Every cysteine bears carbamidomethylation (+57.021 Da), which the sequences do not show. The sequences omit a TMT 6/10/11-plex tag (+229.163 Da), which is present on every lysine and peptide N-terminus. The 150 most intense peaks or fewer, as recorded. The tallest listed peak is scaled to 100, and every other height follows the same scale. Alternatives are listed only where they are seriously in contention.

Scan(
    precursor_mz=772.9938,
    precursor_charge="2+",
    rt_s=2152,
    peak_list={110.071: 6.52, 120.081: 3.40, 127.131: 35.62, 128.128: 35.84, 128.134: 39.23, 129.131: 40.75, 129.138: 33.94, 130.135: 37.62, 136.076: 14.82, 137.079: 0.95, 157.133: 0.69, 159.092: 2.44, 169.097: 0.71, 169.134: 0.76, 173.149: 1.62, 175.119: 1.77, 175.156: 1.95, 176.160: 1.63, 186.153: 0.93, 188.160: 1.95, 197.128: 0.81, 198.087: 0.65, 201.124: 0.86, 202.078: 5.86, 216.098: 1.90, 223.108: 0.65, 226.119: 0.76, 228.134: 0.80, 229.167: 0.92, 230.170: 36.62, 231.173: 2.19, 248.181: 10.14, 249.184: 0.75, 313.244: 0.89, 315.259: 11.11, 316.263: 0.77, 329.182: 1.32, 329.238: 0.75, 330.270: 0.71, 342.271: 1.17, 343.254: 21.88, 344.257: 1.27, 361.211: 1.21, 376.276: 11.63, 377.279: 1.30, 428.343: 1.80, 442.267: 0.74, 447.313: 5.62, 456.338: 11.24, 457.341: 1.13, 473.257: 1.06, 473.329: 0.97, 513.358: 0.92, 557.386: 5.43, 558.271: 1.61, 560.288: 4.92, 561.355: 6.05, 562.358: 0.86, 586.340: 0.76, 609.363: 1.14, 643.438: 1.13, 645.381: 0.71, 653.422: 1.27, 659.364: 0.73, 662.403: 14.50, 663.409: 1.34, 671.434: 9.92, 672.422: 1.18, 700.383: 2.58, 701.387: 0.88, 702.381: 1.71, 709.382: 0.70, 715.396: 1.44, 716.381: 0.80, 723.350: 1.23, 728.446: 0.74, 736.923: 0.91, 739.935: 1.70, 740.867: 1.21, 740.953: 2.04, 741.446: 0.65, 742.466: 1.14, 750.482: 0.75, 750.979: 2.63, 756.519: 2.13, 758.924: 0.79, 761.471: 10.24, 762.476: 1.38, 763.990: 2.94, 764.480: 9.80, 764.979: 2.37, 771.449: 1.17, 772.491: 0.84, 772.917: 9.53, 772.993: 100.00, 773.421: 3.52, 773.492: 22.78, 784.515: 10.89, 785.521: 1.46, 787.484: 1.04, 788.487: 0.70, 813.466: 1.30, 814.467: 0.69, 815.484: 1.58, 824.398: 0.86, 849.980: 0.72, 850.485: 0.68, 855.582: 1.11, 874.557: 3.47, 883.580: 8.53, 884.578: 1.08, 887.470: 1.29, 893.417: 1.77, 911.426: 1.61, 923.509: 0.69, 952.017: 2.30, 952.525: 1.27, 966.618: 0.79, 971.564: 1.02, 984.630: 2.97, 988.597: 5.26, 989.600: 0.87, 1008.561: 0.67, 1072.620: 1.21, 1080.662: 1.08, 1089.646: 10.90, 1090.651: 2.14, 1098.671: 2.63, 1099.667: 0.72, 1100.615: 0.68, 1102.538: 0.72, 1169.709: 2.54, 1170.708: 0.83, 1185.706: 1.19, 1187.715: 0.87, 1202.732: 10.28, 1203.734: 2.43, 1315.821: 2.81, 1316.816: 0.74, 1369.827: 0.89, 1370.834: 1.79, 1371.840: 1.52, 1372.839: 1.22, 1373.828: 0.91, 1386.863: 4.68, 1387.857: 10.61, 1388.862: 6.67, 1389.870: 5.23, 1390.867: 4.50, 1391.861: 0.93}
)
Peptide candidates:
1. IITNLVTNAK (prob. 99%)
Modified residues: only the fixed ones; Molecular formula: C64[13C]8H127N15[15N]2O19; Explained intensity: 77%; Cleavages seen: 9 of 9; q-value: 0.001
Annotated peaks:
127.131	reporter
128.128	reporter
128.134	reporter
129.131	reporter
129.138	reporter
130.135	reporter
198.087	TN-H2O internal
201.124	VT internal
216.098	TN internal
228.134	NL internal
230.170	tag ion
231.173	tag ion iso1
315.259	a1
316.263	a1 iso1
329.182	ITN internal
343.254	b1
344.257	b1 iso1
376.276	y1
377.279	y1 iso1
428.343	a2
442.267	ITNL internal
447.313	y2
456.338	b2
457.341	b2 iso1
557.386	b3
561.355	y3
562.358	y3 iso1
643.438	a4
645.381	y4-NH3
653.422	b4-H2O
662.403	y4
663.409	y4 iso1
671.434	b4
756.519	a5
761.471	y5
762.476	y5 iso1
763.990	p-H2O^2
764.480	p-NH3^2
764.979	p-NH3^2 iso1
772.993	p^2
773.492	p^2 iso1
784.515	b5
785.521	b5 iso1
855.582	a6
874.557	y6
883.580	b6
884.578	b6 iso1
966.618	b7-H2O
971.564	y7-NH3
984.630	b7
988.597	y7
989.600	y7 iso1
1072.620	y8-NH3
1080.662	b8-H2O
1089.646	y8
1090.651	y8 iso1
1098.671	b8
1099.667	b8 iso1
1169.709	b9
1170.708	b9 iso1
1185.706	y9-NH3
1202.732	y9
1203.734	y9 iso1

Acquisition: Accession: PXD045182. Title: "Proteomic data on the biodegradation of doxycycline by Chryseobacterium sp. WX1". Source organism: Chryseobacterium sp. P567. The sample: strain: WX1; material: cells; time: 24 h; medium: doxycycline degradation medium. The digest was prepared with trypsin. The peptide ions were fragmented by HCD; the mass spectrometer was Orbitrap Exploris 480.